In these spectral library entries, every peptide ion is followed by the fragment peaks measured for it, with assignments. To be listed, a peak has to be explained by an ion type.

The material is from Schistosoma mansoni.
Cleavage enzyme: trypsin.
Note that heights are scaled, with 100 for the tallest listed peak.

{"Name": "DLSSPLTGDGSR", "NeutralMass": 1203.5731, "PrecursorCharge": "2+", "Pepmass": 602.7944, "ions": [[86.097, 37, "imm. L/I"], [88.040, 2, "a1"], [141.066, 5, "internal TG-18"], [159.077, 21, "internal TG"], [175.119, 14, "y1"], [183.149, 13, "internal PL-28"], [201.124, 92, "a2"], [211.144, 7, "internal PL"], [215.140, 3, "internal LT"], [229.119, 29, "b2"], [298.140, 22, "b3-18"], [316.151, 5, "b3"], [319.173, 27, "y3"], [385.173, 5, "b4-18"], [401.707, 8, "y8^2"], [484.243, 2, "internal PLTGD"], [491.222, 13, "y5"], [575.244, 2, "y6-17"], [592.270, 48, "y6"], [705.353, 20, "y7"], [784.396, 3, "y8-18"], [785.385, 2, "y8-17"], [802.406, 100, "y8"], [889.438, 29, "y9"], [958.458, 2, "y10-18"], [976.470, 60, "y10"]]}
Confidence: 99%

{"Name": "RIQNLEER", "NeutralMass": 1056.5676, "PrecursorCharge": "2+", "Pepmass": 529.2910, "ions": [[84.045, 7, "imm. E-18"], [86.097, 19, "imm. L/I"], [101.071, 2, "imm. Q"], [102.055, 8, "imm. E"], [112.087, 11, "imm. R-17"], [157.109, 5, "y1-18"], [158.092, 9, "y1-17"], [175.119, 39, "y1"], [253.166, 2, "b2-17"], [287.136, 5, "y2-17"], [304.161, 48, "y2"], [398.251, 2, "b3"], [495.268, 6, "b4-17"], [512.294, 12, "b4"], [597.381, 9, "a5"], [608.353, 3, "b5-17"], [625.377, 12, "b5"], [643.307, 2, "y5-17"], [660.327, 2, "y5"], [726.424, 18, "a6"], [737.392, 10, "b6-17"], [754.421, 56, "b6"], [771.370, 3, "y6-17"], [788.391, 14, "y6"], [855.469, 18, "a7"], [866.437, 4, "b7-17"], [883.466, 23, "b7"], [901.473, 25, "y7"], [1057.572, 100, "precursor"]]}
Confidence: 99%